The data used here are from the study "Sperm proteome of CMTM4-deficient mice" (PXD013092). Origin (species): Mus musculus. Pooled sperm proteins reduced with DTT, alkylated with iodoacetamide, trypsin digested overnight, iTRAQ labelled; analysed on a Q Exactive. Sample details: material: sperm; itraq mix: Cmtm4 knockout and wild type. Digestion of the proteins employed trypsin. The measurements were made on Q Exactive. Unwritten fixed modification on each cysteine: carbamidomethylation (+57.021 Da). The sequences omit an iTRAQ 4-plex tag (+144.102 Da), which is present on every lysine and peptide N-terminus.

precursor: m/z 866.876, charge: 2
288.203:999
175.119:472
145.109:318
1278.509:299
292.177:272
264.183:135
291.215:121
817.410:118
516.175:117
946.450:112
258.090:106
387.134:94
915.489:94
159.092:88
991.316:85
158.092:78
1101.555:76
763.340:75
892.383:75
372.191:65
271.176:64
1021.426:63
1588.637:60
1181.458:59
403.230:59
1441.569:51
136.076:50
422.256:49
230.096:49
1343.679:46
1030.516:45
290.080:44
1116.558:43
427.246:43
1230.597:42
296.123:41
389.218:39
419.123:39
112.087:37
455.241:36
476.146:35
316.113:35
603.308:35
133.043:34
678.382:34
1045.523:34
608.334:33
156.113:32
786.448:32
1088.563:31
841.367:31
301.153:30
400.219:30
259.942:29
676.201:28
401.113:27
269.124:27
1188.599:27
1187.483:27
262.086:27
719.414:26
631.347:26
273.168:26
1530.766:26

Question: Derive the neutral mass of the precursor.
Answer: Mass (neutral) 1731.737 Da, computed as (m/z − 1.00728) × 2.

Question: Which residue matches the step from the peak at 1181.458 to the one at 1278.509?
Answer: The residue mass of proline (P) is 97.053, which matches the gap of 97.051.

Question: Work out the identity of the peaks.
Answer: 175.119 -> y1, 288.203 -> y2, 403.230 -> y3, 603.308 -> y5, 763.340 -> y6, 892.383 -> y7, 1021.426 -> y8, 1181.458 -> y9, 1278.509 -> y10, 1441.569 -> y11, 292.177 -> b1, 455.241 -> b2, 841.367 -> b5, 158.092 -> y1-NH3, 271.176 -> y2-NH3, 264.183 -> a1, 427.246 -> a2, 230.096 -> int PC-CO, 258.090 -> int PC, 262.086 -> int CE-CO, 290.080 -> int CE, 316.113 -> int AED, 387.134 -> int PCE, 401.113 -> int CEE-H2O, 419.123 -> int CEE, 476.146 -> int CAED, 516.175 -> int PCEE, 112.087 -> immonium R-NH3, 133.043 -> immonium C(cam), 136.076 -> immonium Y, 145.109 -> intact tag

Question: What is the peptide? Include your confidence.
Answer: FYPCEECAEDIR
Confidence: near certain

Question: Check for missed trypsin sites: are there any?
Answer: No missed cleavages.

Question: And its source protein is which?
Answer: FAD-linked sulfhydryl oxidase ALR (Gfer, P56213), residues 132 to 143.